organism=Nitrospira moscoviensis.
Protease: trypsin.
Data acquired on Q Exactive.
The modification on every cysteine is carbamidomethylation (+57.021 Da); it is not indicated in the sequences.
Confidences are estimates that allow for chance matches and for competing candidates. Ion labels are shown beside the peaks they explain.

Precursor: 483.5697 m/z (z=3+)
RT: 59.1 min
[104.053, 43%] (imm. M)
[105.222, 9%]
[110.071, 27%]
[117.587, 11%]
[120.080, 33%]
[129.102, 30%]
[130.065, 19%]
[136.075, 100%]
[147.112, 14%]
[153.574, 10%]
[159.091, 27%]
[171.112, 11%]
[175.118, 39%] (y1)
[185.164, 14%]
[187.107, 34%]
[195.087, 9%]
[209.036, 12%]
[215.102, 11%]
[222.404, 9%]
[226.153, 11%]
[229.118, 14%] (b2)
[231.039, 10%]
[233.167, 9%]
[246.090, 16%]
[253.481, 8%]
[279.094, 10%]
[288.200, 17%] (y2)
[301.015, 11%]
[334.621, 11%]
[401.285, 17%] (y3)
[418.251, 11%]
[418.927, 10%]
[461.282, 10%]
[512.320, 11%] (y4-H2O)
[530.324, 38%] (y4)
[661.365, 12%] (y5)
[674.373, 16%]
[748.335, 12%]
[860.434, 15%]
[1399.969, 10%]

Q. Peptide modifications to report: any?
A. Nope.

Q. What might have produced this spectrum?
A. LDDVSSNGMELIR (confidence 99%)